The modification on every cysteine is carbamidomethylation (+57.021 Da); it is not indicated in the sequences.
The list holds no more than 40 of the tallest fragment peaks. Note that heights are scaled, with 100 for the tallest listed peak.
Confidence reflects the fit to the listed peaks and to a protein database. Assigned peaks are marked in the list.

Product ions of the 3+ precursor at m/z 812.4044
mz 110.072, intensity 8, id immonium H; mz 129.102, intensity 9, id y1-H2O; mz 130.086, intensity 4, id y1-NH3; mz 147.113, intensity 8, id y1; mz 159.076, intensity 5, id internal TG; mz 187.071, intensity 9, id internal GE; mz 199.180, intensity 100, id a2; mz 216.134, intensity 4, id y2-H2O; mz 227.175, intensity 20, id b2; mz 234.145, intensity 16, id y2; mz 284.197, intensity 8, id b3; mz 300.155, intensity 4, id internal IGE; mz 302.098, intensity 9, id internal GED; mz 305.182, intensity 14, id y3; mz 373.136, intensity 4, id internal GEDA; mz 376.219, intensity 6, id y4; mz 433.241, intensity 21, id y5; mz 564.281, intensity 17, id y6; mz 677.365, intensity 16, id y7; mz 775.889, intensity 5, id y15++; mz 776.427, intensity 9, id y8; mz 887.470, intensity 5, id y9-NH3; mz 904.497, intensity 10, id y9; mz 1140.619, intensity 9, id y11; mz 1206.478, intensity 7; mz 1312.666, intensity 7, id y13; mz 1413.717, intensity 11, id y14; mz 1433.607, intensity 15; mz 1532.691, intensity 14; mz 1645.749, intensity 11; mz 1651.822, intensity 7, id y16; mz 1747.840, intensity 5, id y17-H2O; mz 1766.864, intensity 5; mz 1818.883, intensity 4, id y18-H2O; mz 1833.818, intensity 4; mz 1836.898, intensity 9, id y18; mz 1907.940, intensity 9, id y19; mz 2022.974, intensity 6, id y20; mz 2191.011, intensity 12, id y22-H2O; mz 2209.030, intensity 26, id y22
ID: LIGEDAANTHTGDHVQVLMGAASK
Chance of being right: 0.99
Runners-up: none
Explained intensity: 88%
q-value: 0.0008
Protein: Uncharacterized protein LOC118278690 isoform X3 (LOC118278690, A0A9R0E5I5)
Protein positions: 516-539
Organism: Spodoptera frugiperda
Stretches of unproven order: A7-N8, G12-D13, H14-V15

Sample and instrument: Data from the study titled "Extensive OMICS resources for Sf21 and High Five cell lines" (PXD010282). Organisms in this study: Spodoptera frugiperda and Trichoplusia ni. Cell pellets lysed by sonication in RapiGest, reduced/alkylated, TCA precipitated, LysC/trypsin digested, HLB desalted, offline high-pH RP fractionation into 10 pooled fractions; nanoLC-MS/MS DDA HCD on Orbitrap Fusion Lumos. The sample: strain: Sf21; material: cells; extract: tryptic peptides, high pH reversed-phase prefractionated; method: MaxQuant Andromeda peak list, HCD FTMS. Proteins were cut into peptides with trypsin. Fragment m/z values are singly charged equivalents where a charge could be assigned, and as recorded otherwise.